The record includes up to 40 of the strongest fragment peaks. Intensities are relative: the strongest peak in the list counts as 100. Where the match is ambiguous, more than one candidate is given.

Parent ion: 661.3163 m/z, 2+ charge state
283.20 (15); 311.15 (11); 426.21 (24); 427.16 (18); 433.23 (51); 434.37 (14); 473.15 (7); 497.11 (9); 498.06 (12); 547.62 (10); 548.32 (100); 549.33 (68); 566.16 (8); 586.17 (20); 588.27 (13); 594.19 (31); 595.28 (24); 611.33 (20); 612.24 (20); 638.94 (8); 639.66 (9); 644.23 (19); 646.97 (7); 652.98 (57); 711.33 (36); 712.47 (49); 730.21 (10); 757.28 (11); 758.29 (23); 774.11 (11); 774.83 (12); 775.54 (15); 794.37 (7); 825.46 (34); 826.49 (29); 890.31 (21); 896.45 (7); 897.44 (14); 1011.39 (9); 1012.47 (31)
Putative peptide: FYDANYDGK(+229.16) (confidence 0.99)
Error: -0.7 ppm | Cleavages seen: 6 of 8 | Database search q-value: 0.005 | Precursor neutral mass: 1320.618 Da | Residues whose order the peaks leave open: F1-Y2, G8-K9
Assignments: {"y2": 433.23, "y3": 548.32, "y4": 711.33, "y5": 825.46, "y6": 896.45, "y7": 1011.39, "b2": 311.15, "b3": 426.21, "b4": 497.11, "b5": 611.33, "b5-NH3": 594.19, "b6-NH3": 757.28, "a2": 283.20, "y2+i": 434.37}

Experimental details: Species in the dataset: Homo sapiens and Mus musculus. The sample: material: sorted blood reticulocytes; method: TMT multiplexed, SPS-MS3 with FAIMS; fraction: BPRP fraction 08. Protease: trypsin. Note that fragmentation was by CID. Low-resolution MS/MS; allow 0.5 m/z on fragment masses.